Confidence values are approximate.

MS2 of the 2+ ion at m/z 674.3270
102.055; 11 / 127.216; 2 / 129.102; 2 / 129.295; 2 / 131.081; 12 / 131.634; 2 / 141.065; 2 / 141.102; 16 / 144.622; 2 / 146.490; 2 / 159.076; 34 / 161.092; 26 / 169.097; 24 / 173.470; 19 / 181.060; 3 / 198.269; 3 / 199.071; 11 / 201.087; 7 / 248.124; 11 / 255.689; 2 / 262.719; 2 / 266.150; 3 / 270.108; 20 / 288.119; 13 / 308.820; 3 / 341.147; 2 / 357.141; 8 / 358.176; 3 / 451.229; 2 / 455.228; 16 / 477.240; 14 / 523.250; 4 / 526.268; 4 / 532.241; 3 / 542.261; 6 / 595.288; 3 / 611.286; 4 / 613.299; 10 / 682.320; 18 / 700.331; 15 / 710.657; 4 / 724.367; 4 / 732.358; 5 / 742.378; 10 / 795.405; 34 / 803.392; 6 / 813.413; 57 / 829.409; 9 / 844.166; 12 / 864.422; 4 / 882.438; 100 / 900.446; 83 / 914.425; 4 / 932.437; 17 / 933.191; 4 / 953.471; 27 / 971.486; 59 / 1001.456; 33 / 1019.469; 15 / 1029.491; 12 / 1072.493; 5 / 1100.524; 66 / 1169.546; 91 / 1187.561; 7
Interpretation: APPPYSSISAESAA
Confidence in the match: 98%
Precursor mass error: +3.0 ppm
Intensity explained: 77%
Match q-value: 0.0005
Source protein: NEDD4 family-interacting protein 1 (NDFIP1, Q9BT67)
Taxon: Homo sapiens
Observed mass: 1346.639 Da
Peaks accounted for:
102.055	Imm-E
131.081	internal SA-CO
141.065	internal SA-H2O
141.102	a2
159.076	internal SA
161.092	y2
169.097	b2
201.087	internal AE
248.124	y3
266.150	b3
270.108	internal SAE-H2O
288.119	internal SAE
358.176	internal PPY
455.228	internal PPPY
526.268	b5
532.241	internal PPYSS
542.261	internal PPPYS
595.288	b6-H2O
613.299	b6
682.320	b7-H2O
700.331	b7
795.405	b8-H2O
813.413	b8
882.438	b9-H2O
900.446	b9
953.471	b10-H2O
971.486	b10
1100.524	b11
1169.546	b12-H2O
1187.561	b12

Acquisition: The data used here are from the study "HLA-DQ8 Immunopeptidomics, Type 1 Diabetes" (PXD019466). Taxon: Homo sapiens. Peptides presented by HLA-DQ8 were immunopurified from one EBV-transformed B lymphoblastoid cell line to identify linear, spliced and modified peptides. The design is a single sample split into HPLC fractions, with no comparison between conditions. The sample: material: B lymphoblastoid cells (EBV-transformed), HLA-DQ8 immunopurified peptides; extract: anti-HLA-DQ immunoaffinity, acid elution. Was there a digestion step? No, the peptides were measured without protease treatment. Tandem mass spectra were obtained on Orbitrap Fusion.